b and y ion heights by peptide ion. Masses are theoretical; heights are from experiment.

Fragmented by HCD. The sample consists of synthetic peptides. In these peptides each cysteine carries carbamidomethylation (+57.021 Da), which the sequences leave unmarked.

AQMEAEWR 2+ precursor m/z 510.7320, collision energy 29
BEGIN PEAKS
175.119;40 y(1)
200.103;480 b(2)
331.143;30 b(3)
361.198;160 y(2)
411.184;20 y(6)^2
490.241;60 y(3)
561.278;220 y(4)
690.321;310 y(5)
821.361;999 y(6)
END PEAKS

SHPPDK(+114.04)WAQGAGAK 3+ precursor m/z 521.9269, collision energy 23
BEGIN PEAKS
147.113;20 y(1)
225.098;390 b(2)
275.171;10 y(3)
301.666;10 y(7)^2
388.688;40 b(6)^2
394.706;20 y(8)^2
403.230;80 y(5)
481.728;110 b(7)^2
515.775;70 y(9)^2
517.246;130 b(8)^2
531.289;120 y(6)
534.231;30 b(5)
581.275;40 b(9)^2
602.326;190 y(7)
621.815;30 y(11)^2
670.341;999 y(12)^2
709.334;20 b(13)^2
776.369;30 b(6)
788.405;60 y(8)
962.448;20 b(7)
END PEAKS

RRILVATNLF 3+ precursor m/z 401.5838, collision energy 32
BEGIN PEAKS
166.086;320 y(1)
270.192;20 b(4)^2
279.170;20 y(2)
319.727;60 b(5)^2
355.245;120 b(6)^2
405.769;190 b(7)^2
462.791;999 b(8)^2
519.333;30 b(9)^2
709.483;10 b(6)
924.574;90 b(8)
END PEAKS

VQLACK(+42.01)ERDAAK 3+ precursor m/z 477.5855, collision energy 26
BEGIN PEAKS
147.113;30 y(1)
218.150;10 y(2)
228.134;180 b(2)
289.187;30 y(3)
341.218;20 b(3)
430.235;10 y(7)^2
510.251;100 y(8)^2
545.769;270 y(9)^2
560.315;10 y(5)
602.311;999 y(10)^2
666.340;210 y(11)^2
859.463;10 y(7)
1019.494;10 y(8)
END PEAKS

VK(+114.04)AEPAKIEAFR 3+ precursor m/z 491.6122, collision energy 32
BEGIN PEAKS
175.119;150 y(1)
318.179;40 y(5)^2
320.177;30 b(5)^2
322.187;50 y(2)
342.214;70 b(2)
382.227;170 y(6)^2
393.224;350 y(3)
413.251;60 b(3)
417.745;80 y(7)^2
466.272;979 y(8)^2
522.267;969 y(4)
530.793;50 y(9)^2
542.293;290 b(4)
566.311;480 y(10)^2
635.351;999 y(5)
687.380;450 y(11)^2
710.383;280 b(6)
763.446;280 y(6)
834.483;160 y(7)
838.478;30 b(7)
931.536;420 y(8)
1060.579;90 y(9)
1131.616;50 y(10)
END PEAKS

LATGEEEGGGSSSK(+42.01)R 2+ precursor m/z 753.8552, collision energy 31
BEGIN PEAKS
175.119;80 y(1)
185.128;220 b(2)
286.176;70 b(3)
343.198;20 b(4)
345.224;40 y(2)
432.257;70 y(3)
472.240;50 b(5)
519.289;110 y(4)
582.760;10 y(11)^2
601.283;40 b(6)
606.321;110 y(5)
611.271;20 y(12)^2
661.795;140 y(13)^2
663.342;200 y(6)
697.313;30 y(14)^2
720.363;280 y(7)
730.325;30 b(7)
777.385;999 y(8)
906.428;579 y(9)
1035.470;509 y(10)
1164.513;130 y(11)
1221.534;320 y(12)
1322.582;170 y(13)
1393.619;30 y(14)
END PEAKS

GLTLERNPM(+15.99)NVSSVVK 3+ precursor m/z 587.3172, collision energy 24
BEGIN PEAKS
147.113;40 y(1)
171.113;160 b(2)
173.128;10 y(3)^2
246.181;30 y(2)
272.160;170 b(3)
385.245;10 b(4)
488.760;400 y(9)^2
514.763;30 b(9)^2
519.314;130 y(5)
545.782;20 y(10)^2
571.785;20 b(10)^2
618.382;40 y(6)
621.319;30 b(11)^2
623.832;180 y(11)^2
670.388;10 b(6)
688.354;869 y(12)^2
732.425;130 y(7)
744.896;639 y(13)^2
784.431;140 b(7)
795.419;999 y(14)^2
879.460;10 y(8)
976.513;20 y(9)
END PEAKS

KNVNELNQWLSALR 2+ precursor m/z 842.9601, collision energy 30
BEGIN PEAKS
175.119;380 y(1)
243.145;280 b(2)
288.203;170 y(2)
342.214;420 b(3)
359.240;240 y(3)
446.272;709 y(4)
456.257;100 b(4)
559.356;490 y(5)
585.299;270 b(5)
663.844;30 b(11)^2
672.357;30 y(11)^2
698.383;270 b(6)
745.436;549 y(6)
778.913;100 y(13)^2
812.426;160 b(7)
873.494;440 y(7)
940.485;150 b(8)
987.537;999 y(8)
1100.621;779 y(9)
1126.564;80 b(9)
1229.664;430 y(10)
1239.648;90 b(10)
1326.680;90 b(11)
1343.707;669 y(11)
1442.775;280 y(12)
1556.818;130 y(13)
END PEAKS

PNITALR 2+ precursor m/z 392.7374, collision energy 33
BEGIN PEAKS
175.119;420 y(1)
212.103;609 b(2)
288.203;80 y(2)
325.187;40 b(3)
359.240;280 y(3)
460.288;639 y(4)
573.372;559 y(5)
687.415;999 y(6)
END PEAKS

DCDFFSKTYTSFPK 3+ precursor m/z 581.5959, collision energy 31
BEGIN PEAKS
147.113;130 y(1)
244.166;999 y(2)
276.065;470 b(2)
371.692;10 y(6)^2
391.092;320 b(3)
391.234;140 y(3)
478.266;170 y(4)
486.263;110 y(8)^2
529.779;250 y(9)^2
538.160;80 b(4)
579.314;430 y(5)
603.314;509 y(10)^2
676.848;500 y(11)^2
685.229;30 b(5)
734.361;969 y(12)^2
742.377;280 y(6)
772.261;30 b(6)
814.377;80 y(13)^2
843.425;430 y(7)
971.520;110 y(8)
1001.403;60 b(8)
1058.552;200 y(9)
1205.620;40 y(10)
END PEAKS

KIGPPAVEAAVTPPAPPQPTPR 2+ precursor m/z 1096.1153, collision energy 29
BEGIN PEAKS
175.119;40 y(1)
272.172;40 y(2)
299.208;20 b(3)
396.261;30 b(4)
470.272;80 y(4)
564.350;50 b(6)
663.419;170 b(7)
695.383;40 y(6)
792.436;559 y(7)
863.473;100 y(8)
934.536;90 b(10)
947.015;440 y(19)^2
960.526;90 y(9)
975.526;80 y(20)^2
1032.068;70 y(21)^2
1033.604;180 b(11)
1057.579;999 y(10)
1134.652;340 b(12)
1158.627;460 y(11)
1257.695;130 y(12)
1328.732;150 y(13)
1399.769;180 y(14)
1528.812;60 y(15)
END PEAKS

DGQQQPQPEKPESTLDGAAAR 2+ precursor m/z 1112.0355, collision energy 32
BEGIN PEAKS
175.119;100 y(1)
301.114;200 b(3)
317.193;67 y(3)
429.173;366 b(4)
445.252;866 y(5)
557.231;333 b(5)
560.279;33 y(6)
654.284;67 b(6)
721.368;166 y(14)^2
782.343;133 b(7)
833.923;400 y(16)^2
861.442;100 y(9)
961.982;67 y(18)^2
1054.522;266 y(20)^2
1087.538;999 y(11)
1215.633;233 y(12)
1441.728;733 y(14)
1666.839;566 y(16)
1778.819;133 b(16)
END PEAKS